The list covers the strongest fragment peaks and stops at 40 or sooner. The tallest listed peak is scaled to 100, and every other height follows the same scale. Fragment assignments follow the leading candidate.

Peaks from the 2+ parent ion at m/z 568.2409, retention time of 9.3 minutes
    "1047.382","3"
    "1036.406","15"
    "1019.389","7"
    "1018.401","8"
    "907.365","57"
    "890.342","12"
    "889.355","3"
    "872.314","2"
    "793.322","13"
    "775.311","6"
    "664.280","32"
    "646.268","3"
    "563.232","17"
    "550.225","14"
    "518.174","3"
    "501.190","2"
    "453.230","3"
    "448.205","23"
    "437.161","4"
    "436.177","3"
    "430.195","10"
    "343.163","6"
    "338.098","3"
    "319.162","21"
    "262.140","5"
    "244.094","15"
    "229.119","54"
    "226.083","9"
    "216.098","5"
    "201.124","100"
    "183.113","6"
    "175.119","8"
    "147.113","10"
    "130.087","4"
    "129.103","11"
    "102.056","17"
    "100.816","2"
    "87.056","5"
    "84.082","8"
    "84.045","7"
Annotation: y(1) +K = 147.11 | y(2) +D = 262.14 | y(3) +G = 319.16 | y(4) +E = 448.21 | y(5) +D = 563.23 | y(6) +T = 664.28 | y(7) +E = 793.32 | y(8) +N = 907.37 | y(9) +E = 1036.41 | b(2) +VE = 229.12 | b(3) +N = 343.16 | y(1)-18 = 129.10 | y(1)-17 = 130.09 | y(4)-18 = 430.20 | y(6)-18 = 646.27 | y(7)-18 = 775.31 | y(8)-18 = 889.36 | y(8)-17 = 890.34 | y(9)-18 = 1018.40 | y(9)-17 = 1019.39 | a(2) = 201.12 | EN-28 internal = 216.10 | EN-18 internal = 226.08 | EN internal = 244.09 | imm(E-18) = 84.05 | imm(K-17) = 84.08 | imm(N) = 87.06 | imm(E) = 102.06
Leading candidate: VENETDEGDK [0.99]
Modifications: none; Molecular formula: C44H70N12O23; Intensity explained: 90%; Source protein: SWI/SNF complex subunit SMARCC1 (SMARCC1, Q92922); Organism: Homo sapiens

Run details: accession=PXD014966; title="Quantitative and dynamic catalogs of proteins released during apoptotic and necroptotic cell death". Taxonomy: Homo sapiens. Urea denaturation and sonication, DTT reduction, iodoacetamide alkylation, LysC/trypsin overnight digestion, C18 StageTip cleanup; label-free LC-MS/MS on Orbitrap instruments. Recorded for this sample: time: 7 h; method: label-free. The proteins underwent trypsin digestion. The method of fragmentation was HCD.